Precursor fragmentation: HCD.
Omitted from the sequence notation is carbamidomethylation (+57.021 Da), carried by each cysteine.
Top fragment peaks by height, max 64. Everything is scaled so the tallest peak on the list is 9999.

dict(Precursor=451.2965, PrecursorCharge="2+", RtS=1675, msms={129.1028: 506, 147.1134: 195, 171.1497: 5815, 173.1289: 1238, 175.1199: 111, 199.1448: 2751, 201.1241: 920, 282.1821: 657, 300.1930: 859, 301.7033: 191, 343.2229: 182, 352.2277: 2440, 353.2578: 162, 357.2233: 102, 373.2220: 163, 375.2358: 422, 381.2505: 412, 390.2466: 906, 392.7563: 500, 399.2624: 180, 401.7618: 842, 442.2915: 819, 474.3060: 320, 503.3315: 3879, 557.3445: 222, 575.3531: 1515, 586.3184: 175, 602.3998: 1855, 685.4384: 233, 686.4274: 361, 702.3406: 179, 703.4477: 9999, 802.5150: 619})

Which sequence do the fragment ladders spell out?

The precursor is at m/z 451.2965, its charge is 2+, and its neutral mass is 900.578 Da.

Start at 19.018 (water plus a proton) and follow the y series from the C-terminus:
y1 147.1134: +128.0956 = K
y3 390.2466: +243.1332 = a mass that would fit D + K, or R + S
y4 503.3315: +113.0849 = L/I
y5 602.3998: +99.0683 = V
y6 703.4477: +101.0479 = T
y7 802.5150: +99.0673 = V
Intact peptide (MH+) less the final y ion: 99.07 = V

b ladder, starting at 1.007 for a proton, read from the N-terminus:
b2 199.1448: +198.1375 = a gap consistent with V + V
b3 300.1930: +101.0482 = T
b4 399.2624: +99.0694 = V

That gives VVTVL{243.1332}K; these steps do not settle the rest. Read L as L or I.

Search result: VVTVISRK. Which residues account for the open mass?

SR accounts for the 243.1332 gap (calc. 243.133).
Its calculated mass is 900.576 Da, and the precursor gives 900.578.

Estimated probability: 99%
Explained peaks: 129.1028: y1-H2O+, 147.1134: y1+, 171.1497: a2+, 173.1289: int. VT-CO, 199.1448: b2+, 201.1241: int. VT, 282.1821: b3-H2O+, 300.1930: b3+, 301.7033: y5++, 343.2229: y6-H2O++, 352.2277: y6++, 357.2233: int. ISR, 373.2220: y3-NH3+, 381.2505: b4-H2O+, 390.2466: y3+, 392.7563: y7-H2O++, 399.2624: b4+, 401.7618: y7++, 442.2915: p-H2O++, 503.3315: y4+, 602.3998: y5+, 685.4384: y6-H2O+, 686.4274: y6-NH3+, 703.4477: y6+, 802.5150: y7+